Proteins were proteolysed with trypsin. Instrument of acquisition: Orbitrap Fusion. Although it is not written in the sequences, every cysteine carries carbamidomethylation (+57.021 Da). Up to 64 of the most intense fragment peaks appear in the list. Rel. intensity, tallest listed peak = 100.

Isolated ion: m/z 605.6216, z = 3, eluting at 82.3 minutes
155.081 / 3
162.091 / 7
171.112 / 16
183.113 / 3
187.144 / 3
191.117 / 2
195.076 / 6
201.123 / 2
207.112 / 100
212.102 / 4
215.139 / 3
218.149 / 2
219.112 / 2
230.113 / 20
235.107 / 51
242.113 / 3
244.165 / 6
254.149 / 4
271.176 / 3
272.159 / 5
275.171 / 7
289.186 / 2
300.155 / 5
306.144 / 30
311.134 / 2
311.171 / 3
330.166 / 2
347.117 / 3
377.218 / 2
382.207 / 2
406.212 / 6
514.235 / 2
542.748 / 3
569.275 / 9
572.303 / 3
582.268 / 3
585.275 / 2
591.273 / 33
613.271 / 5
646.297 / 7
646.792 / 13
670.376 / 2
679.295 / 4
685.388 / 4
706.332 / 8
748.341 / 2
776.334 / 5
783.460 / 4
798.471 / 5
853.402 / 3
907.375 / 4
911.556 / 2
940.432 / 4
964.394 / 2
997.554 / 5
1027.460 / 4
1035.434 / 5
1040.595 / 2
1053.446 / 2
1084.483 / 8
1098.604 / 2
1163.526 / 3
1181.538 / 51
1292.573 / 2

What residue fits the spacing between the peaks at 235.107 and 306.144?
Between the peaks lies a gap of 71.037, matching alanine (A), for which the residue mass is 71.037.

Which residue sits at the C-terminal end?
K = lysine.

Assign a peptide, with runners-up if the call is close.
#1 SFAVTQPGSSFHYMGAK [99%]

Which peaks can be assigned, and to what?
155.081: int(PG)
171.112: int(AV)
191.117: int(FA-CO)
201.123: y2-NH3+
207.112: a2+
212.102: int(TQ-H2O)
218.149: y2+
219.112: int(FA)
230.113: int(TQ)
235.107: b2+
242.113: int(PGS)
254.149: int(AVT-H2O)
272.159: int(AVT)
275.171: y3+
306.144: b3+
406.212: y4+
514.235: y9++
542.748: y10++
569.275: y5+
582.268: y11-H2O++
591.273: y11++
613.271: int(PGSSFH)
646.297: y12-H2O++
646.792: y12-NH3++
706.332: y6+
853.402: y7+
940.432: y8+
1027.460: y9+
1084.483: y10+
1163.526: y11-H2O+
1181.538: y11+
1292.573: y12-NH3+

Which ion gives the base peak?
That's a2+ at m/z 207.112, in other words the first 2 residues (SF), charge 1+, minus CO.

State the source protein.
Sulfonate ABC transporter, periplasmic sulfonate-binding protein (SPO3620, Q5LME3, Ruegeria pomeroyi), residues 141 to 157.